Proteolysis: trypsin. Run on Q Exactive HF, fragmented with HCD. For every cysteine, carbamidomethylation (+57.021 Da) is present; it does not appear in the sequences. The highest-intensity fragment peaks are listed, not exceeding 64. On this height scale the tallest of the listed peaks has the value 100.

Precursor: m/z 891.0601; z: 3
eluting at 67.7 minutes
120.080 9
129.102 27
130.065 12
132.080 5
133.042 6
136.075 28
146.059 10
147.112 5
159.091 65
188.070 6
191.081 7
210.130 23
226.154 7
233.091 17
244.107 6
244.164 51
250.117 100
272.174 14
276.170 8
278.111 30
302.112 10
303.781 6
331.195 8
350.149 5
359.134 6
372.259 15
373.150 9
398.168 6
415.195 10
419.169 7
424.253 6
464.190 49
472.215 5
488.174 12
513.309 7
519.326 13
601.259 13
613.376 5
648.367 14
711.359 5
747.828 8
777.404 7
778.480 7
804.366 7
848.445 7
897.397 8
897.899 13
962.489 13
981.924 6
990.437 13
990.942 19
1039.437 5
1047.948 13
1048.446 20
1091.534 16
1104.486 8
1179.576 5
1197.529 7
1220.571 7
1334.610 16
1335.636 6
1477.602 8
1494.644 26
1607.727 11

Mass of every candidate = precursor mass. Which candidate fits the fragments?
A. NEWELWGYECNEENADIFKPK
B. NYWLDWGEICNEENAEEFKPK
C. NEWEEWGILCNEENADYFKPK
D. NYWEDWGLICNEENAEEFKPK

Answer: B, NYWLDWGEICNEENAEEFKPK.

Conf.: near certain, 99%
Peak assignments:
147.112	y1
244.164	y2
372.259	y3
519.326	y4
648.367	y5
777.404	y6
848.445	y7
962.489	y8
1091.534	y9
1220.571	y10
1334.610	y11
1494.644	y12
747.828	y12²⁺
1607.727	y13
804.366	y13²⁺
897.397	y15²⁺
990.437	y16²⁺
1047.948	y17²⁺
1104.486	y18²⁺
1197.529	y19²⁺
278.111	b2
464.190	b3
129.102	y1-H2O
226.154	y2-H2O
981.924	y16-NH3²⁺
1039.437	y17-NH3²⁺
250.117	a2
244.107	int WG
276.170	int FK
302.112	int DW
350.149	int YW
359.134	int DWG
373.150	int WGE
415.195	int WLD
472.215	int LDWG
488.174	int DWGE
120.080	imm F
133.042	imm C(cam)
136.075	imm Y
159.091	imm W
897.899	y15²⁺ M+1
990.942	y16²⁺ M+1
1048.446	y17²⁺ M+1